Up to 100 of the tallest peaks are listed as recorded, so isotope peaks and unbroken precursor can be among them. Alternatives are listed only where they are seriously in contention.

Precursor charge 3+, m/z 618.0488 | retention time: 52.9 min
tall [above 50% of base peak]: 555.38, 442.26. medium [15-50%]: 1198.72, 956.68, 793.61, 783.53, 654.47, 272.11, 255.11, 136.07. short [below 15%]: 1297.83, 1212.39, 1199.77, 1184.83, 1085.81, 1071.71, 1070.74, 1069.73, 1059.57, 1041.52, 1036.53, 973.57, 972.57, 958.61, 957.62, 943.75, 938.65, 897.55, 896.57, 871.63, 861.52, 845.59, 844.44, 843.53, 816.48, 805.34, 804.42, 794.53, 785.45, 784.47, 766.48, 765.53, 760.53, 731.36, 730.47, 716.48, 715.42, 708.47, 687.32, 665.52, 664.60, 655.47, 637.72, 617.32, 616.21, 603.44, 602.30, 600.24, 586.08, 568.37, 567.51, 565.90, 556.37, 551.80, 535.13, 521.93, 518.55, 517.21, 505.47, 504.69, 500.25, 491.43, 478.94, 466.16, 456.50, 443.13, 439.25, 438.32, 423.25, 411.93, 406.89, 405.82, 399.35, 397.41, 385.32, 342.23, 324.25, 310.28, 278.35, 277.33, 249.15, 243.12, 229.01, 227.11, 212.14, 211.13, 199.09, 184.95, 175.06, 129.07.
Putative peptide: IIKPLVEYLEVLGIPR (confidence 0.99)
Error: +0.7 ppm | Intensity explained: 62% | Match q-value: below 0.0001 | Observed mass: 1851.125 Da
Ion assignments:
y1: 175.06
y2: 272.11
y3: 385.32
y4: 442.26
y5: 555.38
y6: 654.47
y7: 783.53
y8: 896.57
y9: 1059.57
b2: 227.11
b6: 664.60
b7: 793.61
b8: 956.68
b8²⁺: 478.94
b9: 1069.73
b10: 1198.72
b11: 1297.83
y2-NH3: 255.11
imm(Y): 136.07
y4 isotope: 443.13
y5 isotope: 556.37
y6 isotope: 655.47
y7 isotope: 784.47
b7 isotope: 794.53
y8 isotope: 897.55
b8 isotope: 957.62
b9 isotope: 1070.74
b10 isotope: 1199.77

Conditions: The sample is from Arabidopsis thaliana. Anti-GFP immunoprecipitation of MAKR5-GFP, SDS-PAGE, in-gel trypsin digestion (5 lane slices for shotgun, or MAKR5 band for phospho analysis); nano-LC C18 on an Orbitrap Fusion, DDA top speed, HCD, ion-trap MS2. Experimental condition: treatment: CLE45 peptide; material: roots; dose: 20 nM; time: 3 h treatment; extract: anti-GFP immunoprecipitate, gel lane 15-250 kDa. Protease for the digest: trypsin. The instrument in this experiment was Orbitrap Fusion. Fragment masses are of low resolution, good to about 0.5 m/z.